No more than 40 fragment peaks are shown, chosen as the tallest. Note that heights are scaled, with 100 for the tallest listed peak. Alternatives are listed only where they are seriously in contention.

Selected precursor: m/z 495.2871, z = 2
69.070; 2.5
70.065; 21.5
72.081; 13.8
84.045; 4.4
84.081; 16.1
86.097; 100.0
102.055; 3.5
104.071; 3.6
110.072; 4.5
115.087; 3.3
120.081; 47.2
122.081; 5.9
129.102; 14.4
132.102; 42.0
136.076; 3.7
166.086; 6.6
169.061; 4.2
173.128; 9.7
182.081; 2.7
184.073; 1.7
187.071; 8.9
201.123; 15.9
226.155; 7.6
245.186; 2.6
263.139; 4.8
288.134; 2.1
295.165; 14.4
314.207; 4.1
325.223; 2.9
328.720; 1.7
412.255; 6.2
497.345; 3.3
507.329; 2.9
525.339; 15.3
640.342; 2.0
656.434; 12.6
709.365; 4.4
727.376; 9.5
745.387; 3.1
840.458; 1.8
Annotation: 132.102: y_1+ +L, 245.186: y_2+ +I, 656.434: y_6+, 328.720: y_6++, 187.071: b_2+ +EG, 745.387: b_7+, 314.207: y_3-H2O+, 169.061: b_2-H2O+, 640.342: b_6-H2O+, 727.376: b_7-H2O+, 840.458: b_8-H2O+, 102.055: a_1+, 173.128: SI-CO internal, 201.123: SI internal, 226.155: PK internal, 325.223: PKV internal, 412.255: PKVS internal, 525.339: PKVSI internal, 70.065: immonium P, 72.081: immonium V, 84.045: immonium E-H2O, 84.081: immonium K-NH3, 86.097: immonium L/I, 120.081: immonium F
First choice: EGFPKVSIL, 95%
Modified residues: none
Calculated monoisotopic mass: 988.5593 Da
Mass error: +0.3 ppm
Share of listed intensity explained: 82%
Backbone bonds with an ion: 4 of 8
Protein: Bifunctional apoptosis regulator (BFAR, Q9NZS9)
Protein positions: 78-86
Measured neutral mass: 988.560 Da

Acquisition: The study covers Homo sapiens and Human immunodeficiency virus 1. Recorded for this sample: strain: CD4.221-C*12:02; material: B lymphoblastoid cells; treatment: HIV-1 NL4-3 PolV472A infection; genotype: virus Pol V472A mutant; time: 3 days post infection; extract: HLA class I peptides (W6/32 immunoprecipitation); fraction: even fraction pool. No digest: the peptides were measured without adding a protease. The mass spectrometer used for acquisition was Q Exactive HF.